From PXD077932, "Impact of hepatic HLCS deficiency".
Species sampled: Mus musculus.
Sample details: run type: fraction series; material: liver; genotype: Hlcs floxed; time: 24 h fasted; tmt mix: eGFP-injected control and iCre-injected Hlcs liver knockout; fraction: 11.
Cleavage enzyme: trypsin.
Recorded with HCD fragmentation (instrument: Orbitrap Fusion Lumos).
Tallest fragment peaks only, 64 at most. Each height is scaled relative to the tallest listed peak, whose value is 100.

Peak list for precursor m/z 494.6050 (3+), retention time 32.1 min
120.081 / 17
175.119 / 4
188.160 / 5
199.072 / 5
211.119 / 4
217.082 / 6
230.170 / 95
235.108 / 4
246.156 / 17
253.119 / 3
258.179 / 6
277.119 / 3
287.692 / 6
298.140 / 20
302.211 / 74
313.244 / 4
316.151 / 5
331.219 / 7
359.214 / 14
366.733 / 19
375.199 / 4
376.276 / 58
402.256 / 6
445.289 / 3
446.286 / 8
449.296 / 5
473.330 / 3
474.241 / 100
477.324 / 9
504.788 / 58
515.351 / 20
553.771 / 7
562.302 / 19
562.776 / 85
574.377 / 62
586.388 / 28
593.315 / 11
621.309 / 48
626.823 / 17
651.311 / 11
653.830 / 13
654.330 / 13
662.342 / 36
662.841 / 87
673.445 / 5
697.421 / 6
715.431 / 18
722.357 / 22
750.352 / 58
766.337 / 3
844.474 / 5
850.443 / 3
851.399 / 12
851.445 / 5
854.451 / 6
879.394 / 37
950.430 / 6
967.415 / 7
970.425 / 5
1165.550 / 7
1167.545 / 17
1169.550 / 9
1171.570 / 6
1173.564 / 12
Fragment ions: {"y1 +K(+229.16)": 376.28, "y3 2+ +AR": 302.21, "y4 2+ +E": 366.73, "y6 2+ +FE": 504.79, "y7 2+ +D": 562.30, "b1 +(+229.16)-E": 359.21, "b2 +D": 474.24, "b3 +F": 621.31, "b4 +E": 750.35, "b5 +E": 879.39, "b6 +A": 950.43, "b7 2+ +R": 553.77, "y2-NH3": 515.35, "y2-NH3 2+": 258.18, "y3-NH3": 586.39, "y4-NH3": 715.43, "y5-NH3": 844.47, "a1": 331.22, "a3": 593.32, "a4": 722.36, "a5": 851.40, "internal FE": 277.12, "imm F": 120.08, "intact tag": 230.17}
Best candidate: (+229.16)-EDFEEARK(+229.16), probability 99%
Modifications: a TMT 6/10/11-plex tag on the N-terminus and a TMT 6/10/11-plex tag on K8
Formula: C59[13C]8H106N14[15N]2O21
Mass error: +0.3 ppm
Matched intensity: 58%
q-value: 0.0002
Protein: Argininosuccinate synthase (Ass1, P16460)
Protein positions: 42-49
Order taken from the database: none